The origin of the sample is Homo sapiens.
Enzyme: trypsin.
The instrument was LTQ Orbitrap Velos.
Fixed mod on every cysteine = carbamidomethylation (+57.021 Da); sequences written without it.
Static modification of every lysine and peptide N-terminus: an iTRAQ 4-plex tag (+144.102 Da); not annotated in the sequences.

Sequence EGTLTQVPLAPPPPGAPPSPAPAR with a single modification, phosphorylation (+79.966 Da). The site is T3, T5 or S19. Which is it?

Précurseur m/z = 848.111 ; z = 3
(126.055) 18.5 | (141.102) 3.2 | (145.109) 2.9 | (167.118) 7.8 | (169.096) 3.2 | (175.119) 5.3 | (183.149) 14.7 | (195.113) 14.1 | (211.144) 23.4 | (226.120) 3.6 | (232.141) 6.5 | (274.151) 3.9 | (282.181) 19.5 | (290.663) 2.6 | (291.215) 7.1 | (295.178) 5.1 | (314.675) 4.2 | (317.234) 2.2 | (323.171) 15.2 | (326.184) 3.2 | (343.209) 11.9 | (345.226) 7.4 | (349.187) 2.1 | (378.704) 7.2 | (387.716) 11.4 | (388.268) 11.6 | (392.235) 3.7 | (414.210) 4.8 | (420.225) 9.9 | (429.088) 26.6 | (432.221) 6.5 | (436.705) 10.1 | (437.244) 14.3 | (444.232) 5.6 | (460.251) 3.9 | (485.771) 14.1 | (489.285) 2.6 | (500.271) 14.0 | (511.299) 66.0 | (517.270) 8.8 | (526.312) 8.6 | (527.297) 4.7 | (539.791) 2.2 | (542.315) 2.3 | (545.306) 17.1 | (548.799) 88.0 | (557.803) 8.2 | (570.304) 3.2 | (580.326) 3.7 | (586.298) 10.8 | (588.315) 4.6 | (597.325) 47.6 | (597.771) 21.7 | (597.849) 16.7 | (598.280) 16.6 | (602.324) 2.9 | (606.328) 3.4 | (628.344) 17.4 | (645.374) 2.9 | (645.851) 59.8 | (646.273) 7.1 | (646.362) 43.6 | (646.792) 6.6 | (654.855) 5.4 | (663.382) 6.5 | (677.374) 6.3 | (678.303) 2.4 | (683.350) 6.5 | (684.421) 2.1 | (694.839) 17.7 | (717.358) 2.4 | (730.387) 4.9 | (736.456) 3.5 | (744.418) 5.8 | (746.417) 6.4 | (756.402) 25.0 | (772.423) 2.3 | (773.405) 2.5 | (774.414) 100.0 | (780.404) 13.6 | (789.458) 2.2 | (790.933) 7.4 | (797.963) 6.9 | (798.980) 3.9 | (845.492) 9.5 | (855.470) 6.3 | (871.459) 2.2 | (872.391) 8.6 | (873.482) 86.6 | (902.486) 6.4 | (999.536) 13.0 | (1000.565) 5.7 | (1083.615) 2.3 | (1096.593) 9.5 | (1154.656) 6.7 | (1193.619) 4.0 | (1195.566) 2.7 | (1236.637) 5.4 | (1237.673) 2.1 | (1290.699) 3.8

EGTLTQVPLAPPPPGAPPS[Phospho]PAPAR, modified at S19. With the modification on S19 there is a fit to y8^2 at 436.705, y14^2 at 694.839 and b7 at 873.482; with it on T5 there is not. Checked against b4 at 545.306, y14^2 at 694.839 and b7 at 873.482: S19 fits, no fit for T3.

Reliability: 0.99
Explained peaks: 141.10: internal AP-CO; 145.11: whole tag; 167.12: internal PP-CO; 169.10: internal AP; 175.12: y1; 183.15: internal PL-CO; 195.11: internal PP; 211.14: internal PL; 226.12: internal PGA; 274.15: b1; 282.18: internal PLA; 290.66: y6-H3PO4^2; 323.17: internal PPGA; 326.18: y3-NH3; 343.21: y3; 349.19: internal PPPG; 387.72: y8-H3PO4^2; 414.21: b3-H2O; 420.23: internal PPPGA; 432.22: b3; 436.71: y8^2; 500.27: y11-H3PO4^2; 511.30: y5; 527.30: b4-H2O; 545.31: b4; 548.80: y12-H3PO4^2; 580.33: y6-H3PO4; 597.33: y13-H3PO4^2; 628.34: b5-H2O; 645.85: y14-H3PO4^2; 677.37: y7-H3PO4; 678.30: y6; 694.84: y14^2; 746.42: a6; 756.40: b6-H2O; 774.41: b6; 855.47: b7-H2O; 873.48: b7; 902.49: y10-H3PO4; 999.54: y11-H3PO4; 1083.62: b9; 1096.59: y12-H3PO4; 1154.66: b10; 1290.70: y14-H3PO4